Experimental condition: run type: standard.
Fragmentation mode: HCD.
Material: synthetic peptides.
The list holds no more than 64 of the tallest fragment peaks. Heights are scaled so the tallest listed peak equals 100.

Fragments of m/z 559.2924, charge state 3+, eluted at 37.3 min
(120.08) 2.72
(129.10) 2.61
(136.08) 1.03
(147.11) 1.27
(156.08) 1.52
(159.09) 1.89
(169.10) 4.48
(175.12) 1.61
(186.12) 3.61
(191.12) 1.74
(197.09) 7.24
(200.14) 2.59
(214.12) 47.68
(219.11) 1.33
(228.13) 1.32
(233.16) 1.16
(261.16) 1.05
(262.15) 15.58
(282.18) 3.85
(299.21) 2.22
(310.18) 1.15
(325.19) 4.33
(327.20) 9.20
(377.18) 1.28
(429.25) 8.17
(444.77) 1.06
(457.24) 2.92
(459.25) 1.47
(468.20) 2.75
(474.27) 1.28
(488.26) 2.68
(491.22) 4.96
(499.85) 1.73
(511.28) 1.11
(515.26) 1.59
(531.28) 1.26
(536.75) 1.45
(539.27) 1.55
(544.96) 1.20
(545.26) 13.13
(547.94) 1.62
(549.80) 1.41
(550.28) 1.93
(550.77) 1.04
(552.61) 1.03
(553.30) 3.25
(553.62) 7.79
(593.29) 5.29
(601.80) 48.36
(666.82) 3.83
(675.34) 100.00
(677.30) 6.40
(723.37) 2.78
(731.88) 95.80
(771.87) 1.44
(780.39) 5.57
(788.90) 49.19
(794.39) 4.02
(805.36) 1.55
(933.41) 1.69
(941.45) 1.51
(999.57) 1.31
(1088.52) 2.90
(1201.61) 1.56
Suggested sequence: VNIFLRQQWNDSR
Conf.: 99%
Alternatives: n/a
Modified residues: none | Calculated monoisotopic mass: 1674.8590 Da | Error: -2.2 ppm | Matched intensity: 87% | Bond coverage: 12 of 12 | Stretches of unproven order: none
Fragment ions:
675.34  y10^2+
731.88  y11^2+
788.90  y12^2+
601.80  y9^2+
214.12  b2
262.15  y2
545.26  y8^2+
327.20  b3
553.62  prec-17^3+
197.09  b2-17
677.30  y5
780.39  y12-17^2+
593.29  y9-17^2+
491.22  y4
666.82  y10-17^2+
186.12  a2
457.24  b4-17
723.37  y11-17^2+
120.08  F immonium
488.26  y11^3+
200.14  NI-28 internal
299.21  a3
159.09  W immonium
933.41  y7
175.12  y1
805.36  y6
536.75  y8-17^2+
228.13  NI internal
999.57  b8
474.27  b4
377.18  y3
233.16  IF-28 internal
310.18  b3-17
261.16  IF internal